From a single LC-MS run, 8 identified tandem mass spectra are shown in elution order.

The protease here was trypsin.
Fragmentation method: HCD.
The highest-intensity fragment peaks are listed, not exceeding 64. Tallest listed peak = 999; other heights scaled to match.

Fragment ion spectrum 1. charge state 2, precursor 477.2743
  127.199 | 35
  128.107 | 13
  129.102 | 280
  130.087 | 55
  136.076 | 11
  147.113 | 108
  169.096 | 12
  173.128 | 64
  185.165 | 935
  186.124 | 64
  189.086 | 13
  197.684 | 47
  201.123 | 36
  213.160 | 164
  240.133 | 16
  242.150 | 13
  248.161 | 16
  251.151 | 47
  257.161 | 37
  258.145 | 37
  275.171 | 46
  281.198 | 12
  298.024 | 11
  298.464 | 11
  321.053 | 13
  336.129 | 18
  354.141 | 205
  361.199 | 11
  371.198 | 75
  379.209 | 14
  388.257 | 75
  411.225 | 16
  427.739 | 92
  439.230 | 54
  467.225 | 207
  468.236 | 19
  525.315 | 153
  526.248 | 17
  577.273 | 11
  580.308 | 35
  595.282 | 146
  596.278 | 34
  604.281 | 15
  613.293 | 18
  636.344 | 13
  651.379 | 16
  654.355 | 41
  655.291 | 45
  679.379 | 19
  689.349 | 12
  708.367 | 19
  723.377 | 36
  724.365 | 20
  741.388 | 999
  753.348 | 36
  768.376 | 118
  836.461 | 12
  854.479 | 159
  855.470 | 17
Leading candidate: VISEHLQK, 99%
PTMs: none
Calculated monoisotopic mass: 952.5342 Da
Cleavages seen: 7 of 7
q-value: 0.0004
Stretches of unproven order: none
Ion assignments:
147.113  y1
275.171  y2
388.257  y3
525.315  y4
654.355  y5
741.388  y6
371.198  y6^2+
854.479  y7
427.739  y7^2+
213.160  b2
679.379  b6
129.102  y1-H2O
130.087  y1-NH3
257.161  y2-H2O
258.145  y2-NH3
636.344  y5-H2O
723.377  y6-H2O
724.365  y6-NH3
836.461  y7-H2O
411.225  b4-H2O
185.165  a2
651.379  a6
173.128  internal IS-CO
201.123  internal IS
242.150  internal LQ
251.151  internal HL
336.129  internal SEH-H2O
354.141  internal SEH
379.209  internal HLQ
467.225  internal ISEH

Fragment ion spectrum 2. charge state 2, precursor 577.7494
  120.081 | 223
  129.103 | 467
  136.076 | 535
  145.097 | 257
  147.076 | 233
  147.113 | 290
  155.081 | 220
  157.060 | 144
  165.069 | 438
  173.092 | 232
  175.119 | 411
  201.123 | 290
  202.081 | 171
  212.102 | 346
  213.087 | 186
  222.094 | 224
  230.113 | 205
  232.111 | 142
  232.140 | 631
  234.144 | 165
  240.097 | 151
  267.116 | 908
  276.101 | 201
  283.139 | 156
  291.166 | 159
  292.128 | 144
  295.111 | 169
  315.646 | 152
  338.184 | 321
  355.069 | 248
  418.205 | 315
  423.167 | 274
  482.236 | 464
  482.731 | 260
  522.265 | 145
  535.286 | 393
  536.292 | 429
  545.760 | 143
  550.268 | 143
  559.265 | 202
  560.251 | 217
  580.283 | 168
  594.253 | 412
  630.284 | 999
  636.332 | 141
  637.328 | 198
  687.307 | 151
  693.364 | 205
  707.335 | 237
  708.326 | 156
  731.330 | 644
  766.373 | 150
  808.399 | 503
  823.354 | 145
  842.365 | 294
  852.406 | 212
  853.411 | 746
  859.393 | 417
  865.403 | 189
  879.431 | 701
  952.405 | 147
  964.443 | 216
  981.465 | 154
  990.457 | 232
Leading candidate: SSDGTLGDM[Oxidation]QK, 90%
PTMs: oxidation on M9
Calculated monoisotopic mass: 1153.4921 Da
Cleavages seen: 4 of 10
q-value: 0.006
Stretches of unproven order: S1-D3, G4-T5, G7-Q10
Ion assignments:
147.113  y1
594.253  y5
707.335  y6
865.403  y8
129.103  y1-H2O
157.060  b2-H2O
147.076  a2

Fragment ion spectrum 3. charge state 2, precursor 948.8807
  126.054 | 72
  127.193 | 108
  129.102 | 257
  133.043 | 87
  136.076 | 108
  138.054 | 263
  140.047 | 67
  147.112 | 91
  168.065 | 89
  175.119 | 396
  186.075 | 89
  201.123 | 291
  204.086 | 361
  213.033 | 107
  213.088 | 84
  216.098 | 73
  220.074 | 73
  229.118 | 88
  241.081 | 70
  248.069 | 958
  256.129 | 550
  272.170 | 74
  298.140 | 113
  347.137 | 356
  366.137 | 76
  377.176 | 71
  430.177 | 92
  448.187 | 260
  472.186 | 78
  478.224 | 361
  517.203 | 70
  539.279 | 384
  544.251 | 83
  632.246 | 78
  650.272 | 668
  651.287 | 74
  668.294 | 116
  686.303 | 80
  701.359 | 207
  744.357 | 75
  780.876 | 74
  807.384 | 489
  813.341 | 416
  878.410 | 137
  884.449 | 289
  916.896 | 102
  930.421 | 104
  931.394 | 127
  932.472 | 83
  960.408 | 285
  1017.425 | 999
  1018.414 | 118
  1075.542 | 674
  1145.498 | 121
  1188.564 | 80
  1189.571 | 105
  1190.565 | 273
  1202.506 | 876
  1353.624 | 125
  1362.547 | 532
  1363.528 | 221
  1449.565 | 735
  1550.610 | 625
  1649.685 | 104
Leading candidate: SC[Carbamidomethyl]VTSC[Carbamidomethyl]GQGFYGDTSDR, 99%
PTMs: carbamidomethylation on C2 and carbamidomethylation on C6
Calculated monoisotopic mass: 1895.7414 Da
Cleavages seen: 12 of 16
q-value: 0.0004
Stretches of unproven order: S1-C2, G7-Q8, G12-D13, S15-D16
Ion assignments:
175.119  y1
377.176  y3
478.224  y4
650.272  y6
813.341  y7
960.408  y8
1017.425  y9
1202.506  y11
1362.547  y12
1449.565  y13
1550.610  y14
1649.685  y15
248.069  b2
347.137  b3
448.187  b4
430.177  b4-H2O
517.203  b5-H2O
220.074  a2
201.123  internal VT
133.043  immonium C(cam)
136.076  immonium Y

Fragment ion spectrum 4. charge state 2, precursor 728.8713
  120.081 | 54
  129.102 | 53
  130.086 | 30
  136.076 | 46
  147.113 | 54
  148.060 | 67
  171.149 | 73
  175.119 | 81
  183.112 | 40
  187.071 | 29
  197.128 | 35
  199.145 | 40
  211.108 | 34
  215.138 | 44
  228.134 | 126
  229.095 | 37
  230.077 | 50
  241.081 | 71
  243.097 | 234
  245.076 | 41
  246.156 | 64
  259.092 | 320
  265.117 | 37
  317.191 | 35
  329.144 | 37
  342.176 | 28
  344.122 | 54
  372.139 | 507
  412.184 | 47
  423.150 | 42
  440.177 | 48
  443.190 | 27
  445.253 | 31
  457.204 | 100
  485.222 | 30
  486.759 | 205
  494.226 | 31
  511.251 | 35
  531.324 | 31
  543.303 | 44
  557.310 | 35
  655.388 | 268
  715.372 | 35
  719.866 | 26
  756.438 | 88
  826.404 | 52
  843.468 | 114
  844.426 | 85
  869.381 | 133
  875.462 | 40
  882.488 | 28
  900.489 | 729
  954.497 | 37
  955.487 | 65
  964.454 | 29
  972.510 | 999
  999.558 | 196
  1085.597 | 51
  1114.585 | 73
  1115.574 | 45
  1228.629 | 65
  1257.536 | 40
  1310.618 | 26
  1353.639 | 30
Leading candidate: [Acetyl]-AEEIPNTERVEK, 99%
PTMs: acetylation on the N-terminus
Calculated monoisotopic mass: 1455.7205 Da
Cleavages seen: 6 of 11
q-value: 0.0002
Stretches of unproven order: A1-E2, N6-E8, R9-E11
Ion assignments:
147.113  y1
531.324  y4
875.462  y7
972.510  y8
486.759  y8^2+
1085.597  y9
543.303  y9^2+
243.097  b2
372.139  b3
485.222  b4
1310.618  b11
129.102  y1-H2O
130.086  y1-NH3
954.497  y8-H2O
955.487  y8-NH3
719.866  precursor-H2O^2+
Likely interfering peptide: LNNDVGSTPIQAAR/2 at m/z 728.38, with y1 175.119, b2 228.134, y2 246.156, y3 317.191, b3 342.176, y4 445.253, b4 457.204, y6 655.388, y7 756.438, y8 843.468, y9 900.489, y10 999.558, y11 1114.585, y12 1228.629

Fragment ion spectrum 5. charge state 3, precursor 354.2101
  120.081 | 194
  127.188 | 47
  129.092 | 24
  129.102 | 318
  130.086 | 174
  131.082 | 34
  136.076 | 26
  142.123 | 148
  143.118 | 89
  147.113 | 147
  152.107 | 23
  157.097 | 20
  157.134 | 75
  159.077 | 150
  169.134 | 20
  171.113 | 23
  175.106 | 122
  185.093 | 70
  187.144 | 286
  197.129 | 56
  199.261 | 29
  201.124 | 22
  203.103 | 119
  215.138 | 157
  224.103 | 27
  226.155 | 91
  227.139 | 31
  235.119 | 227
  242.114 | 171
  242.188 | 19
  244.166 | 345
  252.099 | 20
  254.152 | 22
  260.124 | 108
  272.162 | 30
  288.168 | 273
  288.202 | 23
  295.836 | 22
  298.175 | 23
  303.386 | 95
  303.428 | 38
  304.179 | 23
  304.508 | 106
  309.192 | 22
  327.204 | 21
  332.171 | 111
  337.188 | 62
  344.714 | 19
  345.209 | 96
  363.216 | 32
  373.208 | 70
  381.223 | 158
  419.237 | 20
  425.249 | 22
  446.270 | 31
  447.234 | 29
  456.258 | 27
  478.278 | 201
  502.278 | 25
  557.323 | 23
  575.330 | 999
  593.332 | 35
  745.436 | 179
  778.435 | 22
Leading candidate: ITTGLPPHPK, 99%
PTMs: none
Calculated monoisotopic mass: 1059.6077 Da
Cleavages seen: 8 of 9
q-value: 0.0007
Stretches of unproven order: I1-T2
Ion assignments:
147.113  y1
244.166  y2
381.223  y3
478.278  y4
575.330  y5
288.168  y5^2+
344.714  y6^2+
745.436  y7
215.138  b2
373.208  b4
129.102  y1-H2O
130.086  y1-NH3
226.155  y2-H2O
227.139  y2-NH3
363.216  y3-H2O
197.129  b2-H2O
298.175  b3-H2O
187.144  a2
131.082  internal TG-CO
143.118  internal GL-CO
159.077  internal TG
171.113  internal GL
185.093  internal TT-H2O
203.103  internal TT
235.119  internal PH
242.114  internal TTG-H2O
254.152  internal TGL-H2O
260.124  internal TTG
272.162  internal TGL
332.171  internal PPH

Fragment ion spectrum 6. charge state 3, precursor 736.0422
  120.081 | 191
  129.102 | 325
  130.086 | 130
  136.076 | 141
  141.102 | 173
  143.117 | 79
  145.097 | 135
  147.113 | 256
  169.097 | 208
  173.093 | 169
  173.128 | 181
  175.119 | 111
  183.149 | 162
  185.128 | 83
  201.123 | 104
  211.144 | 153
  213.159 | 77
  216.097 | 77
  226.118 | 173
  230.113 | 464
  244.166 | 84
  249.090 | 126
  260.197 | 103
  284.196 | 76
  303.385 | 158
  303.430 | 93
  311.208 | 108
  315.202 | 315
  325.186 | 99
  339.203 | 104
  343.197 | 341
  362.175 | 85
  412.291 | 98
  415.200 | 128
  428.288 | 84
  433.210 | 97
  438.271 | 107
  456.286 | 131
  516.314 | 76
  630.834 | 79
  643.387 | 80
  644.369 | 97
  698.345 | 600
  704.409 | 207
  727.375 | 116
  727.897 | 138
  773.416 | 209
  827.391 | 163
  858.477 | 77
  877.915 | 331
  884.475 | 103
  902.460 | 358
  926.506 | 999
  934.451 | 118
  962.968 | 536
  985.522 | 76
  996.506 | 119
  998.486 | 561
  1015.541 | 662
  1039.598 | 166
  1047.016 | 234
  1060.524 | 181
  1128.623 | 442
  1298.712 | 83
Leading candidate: IPAGLTSDRLC[Carbamidomethyl]ETTSENTLK, 90%
PTMs: carbamidomethylation on C11
Calculated monoisotopic mass: 2205.0947 Da
Cleavages seen: 8 of 19
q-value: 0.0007
Stretches of unproven order: S7-T18
Ion assignments:
147.113  y1
260.197  y2
827.391  y14^2+
877.915  y15^2+
934.451  y16^2+
962.968  y17^2+
998.486  y18^2+
1047.016  y19^2+
698.345  y19^3+
211.144  b2
339.203  b4
129.102  y1-H2O
130.086  y1-NH3
183.149  a2
311.208  a4
226.118  internal PAG
343.197  internal AGLT

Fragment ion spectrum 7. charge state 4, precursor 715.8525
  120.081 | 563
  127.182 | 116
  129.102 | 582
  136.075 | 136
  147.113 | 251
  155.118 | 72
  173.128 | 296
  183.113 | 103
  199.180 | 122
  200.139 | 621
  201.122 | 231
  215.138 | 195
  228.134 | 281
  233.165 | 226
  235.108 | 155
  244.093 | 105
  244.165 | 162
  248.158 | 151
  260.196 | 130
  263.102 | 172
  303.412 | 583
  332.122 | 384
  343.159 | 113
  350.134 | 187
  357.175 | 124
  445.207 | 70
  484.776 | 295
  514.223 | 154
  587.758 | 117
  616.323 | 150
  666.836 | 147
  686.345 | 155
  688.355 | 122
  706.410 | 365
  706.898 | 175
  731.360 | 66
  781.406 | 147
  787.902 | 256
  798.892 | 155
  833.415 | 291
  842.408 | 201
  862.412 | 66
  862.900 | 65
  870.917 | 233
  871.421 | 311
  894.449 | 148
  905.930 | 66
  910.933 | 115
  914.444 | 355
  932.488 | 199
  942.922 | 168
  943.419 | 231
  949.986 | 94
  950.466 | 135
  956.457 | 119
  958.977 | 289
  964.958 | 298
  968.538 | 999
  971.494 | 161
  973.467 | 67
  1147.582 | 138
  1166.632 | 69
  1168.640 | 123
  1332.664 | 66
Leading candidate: TKNNVEFVTSGSSNNDTGKVFGSLETK, 90%
PTMs: none
Calculated monoisotopic mass: 2859.3886 Da
Cleavages seen: 11 of 26
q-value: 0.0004
Stretches of unproven order: T1-E6, S13-D16, T17-V20, F21-E25
Ion assignments:
147.113  y1
248.158  y2
781.406  y7
1166.632  y11
798.892  y15^2+
842.408  y16^2+
870.917  y17^2+
914.444  y18^2+
964.958  y19^2+
686.345  b6
833.415  b7
932.488  b8
129.102  y1-H2O
616.323  y6-H2O
862.412  y17-NH3^2+
905.930  y18-NH3^2+
956.457  y19-NH3^2+
343.159  internal NVE
120.081  immonium F
871.421  y17^2+ isotope

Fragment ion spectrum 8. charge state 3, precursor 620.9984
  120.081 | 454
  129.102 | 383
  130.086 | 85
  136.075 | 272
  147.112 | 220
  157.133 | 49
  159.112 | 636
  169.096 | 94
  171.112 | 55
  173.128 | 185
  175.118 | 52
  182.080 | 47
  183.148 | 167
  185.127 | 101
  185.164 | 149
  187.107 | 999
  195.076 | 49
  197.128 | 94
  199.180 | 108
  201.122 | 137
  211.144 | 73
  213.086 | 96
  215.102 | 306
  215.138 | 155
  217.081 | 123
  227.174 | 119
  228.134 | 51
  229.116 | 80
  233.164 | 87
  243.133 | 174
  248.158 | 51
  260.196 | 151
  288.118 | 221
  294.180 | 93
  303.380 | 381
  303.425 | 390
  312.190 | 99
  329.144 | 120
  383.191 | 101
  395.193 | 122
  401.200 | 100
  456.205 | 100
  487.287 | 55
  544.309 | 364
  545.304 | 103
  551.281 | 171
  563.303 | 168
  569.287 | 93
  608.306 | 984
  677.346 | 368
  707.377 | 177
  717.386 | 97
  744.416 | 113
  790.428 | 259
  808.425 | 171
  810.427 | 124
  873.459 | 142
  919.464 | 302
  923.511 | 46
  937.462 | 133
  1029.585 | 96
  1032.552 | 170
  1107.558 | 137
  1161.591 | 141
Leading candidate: SVSEALLELELNSTDLK, 99%
PTMs: none
Calculated monoisotopic mass: 1859.9728 Da
Cleavages seen: 9 of 16
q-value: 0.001
Stretches of unproven order: S1-V2, S3-L7, S13-D15
Ion assignments:
147.112  y1
260.196  y2
563.303  y5
677.346  y6
790.428  y7
919.464  y8
1032.552  y9
1161.591  y10
187.107  b2
129.102  y1-H2O
130.086  y1-NH3
169.096  b2-H2O
456.205  b5-H2O
569.287  b6-H2O
159.112  a2
288.118  internal SEA
401.200  internal SEAL